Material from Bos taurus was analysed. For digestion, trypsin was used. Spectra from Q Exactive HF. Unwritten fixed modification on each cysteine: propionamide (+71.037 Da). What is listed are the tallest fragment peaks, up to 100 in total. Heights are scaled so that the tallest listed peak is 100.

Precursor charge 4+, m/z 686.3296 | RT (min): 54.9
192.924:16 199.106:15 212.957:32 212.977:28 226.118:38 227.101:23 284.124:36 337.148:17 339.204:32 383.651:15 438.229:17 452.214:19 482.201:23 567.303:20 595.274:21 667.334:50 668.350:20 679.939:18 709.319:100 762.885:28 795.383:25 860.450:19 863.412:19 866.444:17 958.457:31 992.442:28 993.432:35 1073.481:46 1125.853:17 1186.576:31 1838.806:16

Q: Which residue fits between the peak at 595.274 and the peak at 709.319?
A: They sit 114.045 apart, and that matches asparagine (N) (residue mass 114.043).

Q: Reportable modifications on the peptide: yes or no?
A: None.

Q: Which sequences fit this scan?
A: HQSEINPGEPEPQILDYQTQQYK
Probability correct: 99%

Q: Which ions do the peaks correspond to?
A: 199.106: EP-CO internal | 226.118: PQ internal | 227.101: EP internal | 284.124: PGE internal | 438.229: y3 | 452.214: PEPQ internal | 482.201: b4 | 595.274: b5 | 667.334: y5 | 709.319: b6 | 762.885: y12²⁺ | 795.383: y6 | 863.412: b8 | 958.457: y7 | 992.442: b9 | 1073.481: y8 | 1186.576: y9

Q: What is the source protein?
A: Peroxisomal acyl-coenzyme A oxidase 1 (ACOX1, Q3SZP5), residues 308 to 330.

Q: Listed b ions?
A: b4, b5, b6, b8 and b9.